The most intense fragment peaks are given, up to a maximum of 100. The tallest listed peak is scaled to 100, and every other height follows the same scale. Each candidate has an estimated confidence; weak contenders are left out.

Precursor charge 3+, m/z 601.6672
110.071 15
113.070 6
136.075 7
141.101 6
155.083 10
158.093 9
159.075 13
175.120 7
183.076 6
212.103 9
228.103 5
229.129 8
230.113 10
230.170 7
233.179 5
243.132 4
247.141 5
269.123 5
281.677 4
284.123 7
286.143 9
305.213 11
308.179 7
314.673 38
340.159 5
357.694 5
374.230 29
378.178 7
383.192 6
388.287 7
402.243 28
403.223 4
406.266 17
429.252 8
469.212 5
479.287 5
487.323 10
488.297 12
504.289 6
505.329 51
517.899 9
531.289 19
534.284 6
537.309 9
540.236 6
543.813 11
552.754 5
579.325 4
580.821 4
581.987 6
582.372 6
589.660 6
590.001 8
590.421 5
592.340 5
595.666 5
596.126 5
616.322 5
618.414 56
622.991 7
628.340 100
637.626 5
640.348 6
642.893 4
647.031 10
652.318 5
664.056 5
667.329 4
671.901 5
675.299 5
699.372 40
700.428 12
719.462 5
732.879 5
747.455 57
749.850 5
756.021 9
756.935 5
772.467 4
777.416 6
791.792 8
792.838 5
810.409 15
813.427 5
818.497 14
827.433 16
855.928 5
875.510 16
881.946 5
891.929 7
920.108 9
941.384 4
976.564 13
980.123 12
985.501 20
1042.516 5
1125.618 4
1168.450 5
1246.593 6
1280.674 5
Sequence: [+304.2071]-TVLEAGTQAPEGVAR 0.99
Molecular formula: C71[13C]7H132N20[15N]2O26; Calculated monoisotopic mass: 1801.9859 Da; Mass error: -3.4 ppm; Intensity explained: 57%; Backbone bonds with an ion: 12 of 14; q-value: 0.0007; Taxon: Homo sapiens; Observed mass: 1801.980 Da
Fragment ions: 158.093 (y1-NH3), 159.075 (internal GT), 175.120 (y1), 212.103 (internal TQ-H2O), 229.129 (y2-NH3), 230.113 (internal TQ), 243.132 (internal LE), 284.123 (internal PEG), 305.213 (tag ion), 314.673 (y6^2+), 383.192 (internal PEGV), 402.243 (y4), 406.266 (b1), 487.323 (b2-H2O), 505.329 (b2), 531.289 (y5), 590.421 (a3), 595.666 (precursor-H2O^3+), 618.414 (b3), 628.340 (y6), 699.372 (y7), 719.462 (a4), 747.455 (b4), 810.409 (y8-NH3), 818.497 (b5), 827.433 (y8), 875.510 (b6), 976.564 (b7), 985.501 (y10), 1280.674 (y13-H2O)

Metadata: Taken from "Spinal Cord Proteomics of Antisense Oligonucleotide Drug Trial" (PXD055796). The sample originates from Homo sapiens. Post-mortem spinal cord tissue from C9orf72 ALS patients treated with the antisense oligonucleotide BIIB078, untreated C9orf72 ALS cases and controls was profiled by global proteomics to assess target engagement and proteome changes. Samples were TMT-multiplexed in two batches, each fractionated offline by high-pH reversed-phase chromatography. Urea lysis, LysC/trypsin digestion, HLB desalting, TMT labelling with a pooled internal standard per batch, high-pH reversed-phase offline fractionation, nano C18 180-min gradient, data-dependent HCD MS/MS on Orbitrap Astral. Recorded for this sample: run type: fraction series; material: spinal cord tissue; extract: high-pH reversed-phase peptide fraction; fraction: 62. Digestion protease: trypsin. Fragmentation: HCD; instrument: Orbitrap Astral.